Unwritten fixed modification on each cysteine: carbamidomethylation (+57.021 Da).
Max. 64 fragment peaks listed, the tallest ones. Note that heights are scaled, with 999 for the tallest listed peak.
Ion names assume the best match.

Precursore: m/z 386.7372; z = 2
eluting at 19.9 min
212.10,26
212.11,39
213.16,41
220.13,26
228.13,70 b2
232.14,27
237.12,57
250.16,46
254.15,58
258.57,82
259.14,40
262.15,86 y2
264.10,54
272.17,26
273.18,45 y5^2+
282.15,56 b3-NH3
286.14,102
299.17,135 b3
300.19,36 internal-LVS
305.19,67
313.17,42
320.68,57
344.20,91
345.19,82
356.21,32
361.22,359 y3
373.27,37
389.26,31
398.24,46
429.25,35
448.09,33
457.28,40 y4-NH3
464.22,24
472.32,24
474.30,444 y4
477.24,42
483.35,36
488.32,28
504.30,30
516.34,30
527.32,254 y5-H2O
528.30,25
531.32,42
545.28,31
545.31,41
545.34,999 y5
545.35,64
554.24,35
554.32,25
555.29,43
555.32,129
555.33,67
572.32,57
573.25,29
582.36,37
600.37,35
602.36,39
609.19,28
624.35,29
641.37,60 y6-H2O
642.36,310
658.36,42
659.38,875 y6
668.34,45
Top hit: LNALVSR
Assignment confidence: more likely than not
Also possible: LNAIVSR, less likely
I/L variants: identical fragment masses.
Observed mass: 771.460 Da

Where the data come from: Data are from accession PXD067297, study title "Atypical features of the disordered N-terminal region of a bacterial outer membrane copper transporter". Sample source (organism): Caulobacter vibrioides NA1000. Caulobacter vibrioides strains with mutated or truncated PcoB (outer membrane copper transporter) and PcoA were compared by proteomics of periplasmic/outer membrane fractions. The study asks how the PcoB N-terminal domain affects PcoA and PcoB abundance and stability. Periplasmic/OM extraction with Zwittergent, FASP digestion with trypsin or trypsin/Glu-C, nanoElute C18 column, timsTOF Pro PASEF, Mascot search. Conditions of this sample: strain: NA1000; medium: PYE. The digestion used trypsin. Which instrument? timsTOF Pro.